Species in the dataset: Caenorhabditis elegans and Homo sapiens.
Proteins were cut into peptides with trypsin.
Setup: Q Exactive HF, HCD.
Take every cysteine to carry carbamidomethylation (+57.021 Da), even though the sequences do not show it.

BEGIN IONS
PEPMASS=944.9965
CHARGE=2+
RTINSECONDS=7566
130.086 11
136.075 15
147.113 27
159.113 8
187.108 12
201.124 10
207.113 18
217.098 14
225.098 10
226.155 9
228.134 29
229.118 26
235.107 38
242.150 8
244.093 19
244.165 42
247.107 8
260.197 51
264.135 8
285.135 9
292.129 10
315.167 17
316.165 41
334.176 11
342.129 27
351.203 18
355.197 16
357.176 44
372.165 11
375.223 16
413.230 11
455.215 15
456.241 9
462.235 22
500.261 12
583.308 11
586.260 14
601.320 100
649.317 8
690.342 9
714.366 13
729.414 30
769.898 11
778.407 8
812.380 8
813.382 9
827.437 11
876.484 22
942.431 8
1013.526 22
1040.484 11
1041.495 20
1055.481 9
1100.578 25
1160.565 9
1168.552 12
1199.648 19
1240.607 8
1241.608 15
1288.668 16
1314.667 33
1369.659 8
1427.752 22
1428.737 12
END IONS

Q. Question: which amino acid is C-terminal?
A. Lysine [K].

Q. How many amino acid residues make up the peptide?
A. Peptide length = 16 residues.

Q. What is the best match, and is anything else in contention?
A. {"FSVQLDVSHFKPEDLK": "99%"}

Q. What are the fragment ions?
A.
- y(1)-17, 130.086
- y(1), 147.113
- internal SV-28, 159.113
- internal SV, 187.108
- internal LD-28, 201.124
- a(2), 207.113
- b(2)-18, 217.098
- internal SH, 225.098
- internal KP, 226.155
- internal VQ, 228.134
- internal LD, 229.118
- b(2), 235.107
- internal QL, 242.150
- y(2), 260.197
- internal HF, 285.135
- internal SVQ, 315.167
- b(3)-18, 316.165
- b(3), 334.176
- internal PED, 342.129
- internal KPE, 355.197
- internal QLD, 357.176
- internal SHF, 372.165
- y(3), 375.223
- internal HFK, 413.230
- internal PEDL, 455.215
- internal VQLD, 456.241
- b(4), 462.235
- internal SHFK, 500.261
- y(5)-18, 583.308
- y(5), 601.320
- b(6), 690.342
- y(6), 729.414
- y(13)-17^2, 769.898
- y(13)^2, 778.407
- y(7), 876.484
- y(9), 1100.578
- b(10), 1160.565
- y(10), 1199.648
- b(11), 1288.668
- y(11), 1314.667
- y(12), 1427.752

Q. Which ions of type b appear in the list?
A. b2, b3, b4, b6, b10 and b11.